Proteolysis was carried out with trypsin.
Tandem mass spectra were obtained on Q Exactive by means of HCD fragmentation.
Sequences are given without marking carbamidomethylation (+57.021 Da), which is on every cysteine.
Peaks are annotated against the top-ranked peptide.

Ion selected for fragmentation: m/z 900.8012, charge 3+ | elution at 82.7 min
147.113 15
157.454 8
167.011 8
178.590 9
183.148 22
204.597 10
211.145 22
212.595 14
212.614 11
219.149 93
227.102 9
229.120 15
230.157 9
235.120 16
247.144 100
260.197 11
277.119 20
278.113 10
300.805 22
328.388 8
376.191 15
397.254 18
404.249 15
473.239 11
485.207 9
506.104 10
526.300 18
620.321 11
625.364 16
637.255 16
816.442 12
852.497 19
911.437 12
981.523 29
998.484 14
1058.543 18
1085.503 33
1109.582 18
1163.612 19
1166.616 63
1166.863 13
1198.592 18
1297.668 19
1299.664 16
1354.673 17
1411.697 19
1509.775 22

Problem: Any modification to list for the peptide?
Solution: No, none to report.

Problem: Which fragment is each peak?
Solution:
147.113  y1 +K
404.249  y3 +KE
620.321  y5 +TD
911.437  y7 +YQ
998.484  y8 +S
1085.503  y9 +S
1198.592  y10 +L
1299.664  y11 +T
1509.775  y13 +PL
247.144  b2 +VF
376.191  b3 +E
473.239  b4 +P
219.149  a2
183.148  internal PL-CO
211.145  internal PL
227.102  internal EP
235.120  internal PH
277.119  internal FE

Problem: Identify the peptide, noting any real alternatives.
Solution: VFEPLPHENKPLTLSSYQTDKEK [99%]

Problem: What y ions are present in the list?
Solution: y1, y3, y5, y7, y8, y9, y10, y11 and y13.

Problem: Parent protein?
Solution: Cystatin-B (Cstb, P01041), residues 69 to 91.

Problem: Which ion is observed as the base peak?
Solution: The ion b2 accounts for m/z 247.144: the first 2 residues (VF), charge 1+.

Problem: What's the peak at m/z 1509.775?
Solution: The peak at m/z 1509.775 is the ion y13, which here means the last 13 residues (PLTLSSYQTDKEK), charge 1+.